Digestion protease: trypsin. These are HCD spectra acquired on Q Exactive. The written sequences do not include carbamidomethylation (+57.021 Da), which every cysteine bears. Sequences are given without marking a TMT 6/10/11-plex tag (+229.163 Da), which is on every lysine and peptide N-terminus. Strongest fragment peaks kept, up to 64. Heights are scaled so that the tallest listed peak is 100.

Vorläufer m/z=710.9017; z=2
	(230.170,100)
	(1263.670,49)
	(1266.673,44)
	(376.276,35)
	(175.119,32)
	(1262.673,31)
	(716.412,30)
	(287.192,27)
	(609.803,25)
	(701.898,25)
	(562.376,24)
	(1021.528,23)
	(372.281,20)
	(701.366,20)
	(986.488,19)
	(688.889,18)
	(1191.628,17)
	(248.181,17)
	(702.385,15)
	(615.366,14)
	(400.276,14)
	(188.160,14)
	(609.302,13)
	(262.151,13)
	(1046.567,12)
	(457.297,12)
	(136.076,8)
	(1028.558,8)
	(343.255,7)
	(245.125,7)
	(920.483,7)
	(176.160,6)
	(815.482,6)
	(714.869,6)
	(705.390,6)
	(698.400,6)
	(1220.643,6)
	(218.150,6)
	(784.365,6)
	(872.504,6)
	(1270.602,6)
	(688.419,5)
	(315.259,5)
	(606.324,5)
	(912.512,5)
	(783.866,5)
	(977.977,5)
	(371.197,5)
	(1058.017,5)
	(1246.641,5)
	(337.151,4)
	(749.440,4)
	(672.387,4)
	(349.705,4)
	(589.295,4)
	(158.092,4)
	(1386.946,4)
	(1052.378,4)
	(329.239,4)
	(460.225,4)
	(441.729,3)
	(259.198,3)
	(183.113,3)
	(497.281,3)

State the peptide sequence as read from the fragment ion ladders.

The neutral mass is 1419.789 Da for the 2+ precursor at m/z 710.9017.

y series, C-terminal end first, starting from the mass of water plus a proton (19.018):
y1 175.119: +156.101 = R
y2 262.151: +87.032 = S
y? 606.324: +344.173 = an open gap
y? 705.390: +99.066 = V
y? 920.483: +215.093 = a gap that fits N + T, or Q + S (order open)
y? 1021.528: +101.045 = T
Delta (MH+ - last y): 399.27 = a gap that fits A + V, or G + L/I, after taking off the terminal +229.16 (order open)

b series (read from the N-terminus; start 1.007, a proton):
b1 287.192: +286.185 = G with the terminal +229.16
b2 400.276: +113.084 = L/I
b4 615.366: +215.090 = a gap that fits N + T, or Q + S (order open)
b5 716.412: +101.046 = T
b6 815.482: +99.070 = V
b7 872.504: +57.022 = G
b9 1046.567: +174.063 = a gap consistent with S + S
MH+ - H2O - last b ion: 356.22 = an open gap

b 615.366 plus y 920.483 differs from the neutral mass plus two protons by 114.05 = N
b 1046.567 plus y 262.151 differs from the neutral mass plus two protons by 113.09 = L/I

So far the sequence reads GLTNTVG<174.063>LSR, with masses in place of the unread parts. Leu and Ile weigh the same, so both are written L.

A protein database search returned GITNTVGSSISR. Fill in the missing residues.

174.063 Da is SS, whose residues add up to 174.064.
The whole peptide comes to 1419.788 Da, against 1419.789 measured.

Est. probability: 0.99
Peak identities: y1-NH3 158.092; y1 175.119; tag ion 230.170; y2-NH3 245.125; a1 259.198; y2 262.151; b1 287.192; a2 372.281; b2 400.276; y6-NH3 589.295; y6 606.324; b4 615.366; a5 688.419; b5-H2O 698.400; precursor-H2O++ 701.898; precursor-NH3++ 702.385; y7 705.390; b5 716.412; b6 815.482; b7 872.504; y9 920.483; y10 1021.528; b9-H2O 1028.558; b9 1046.567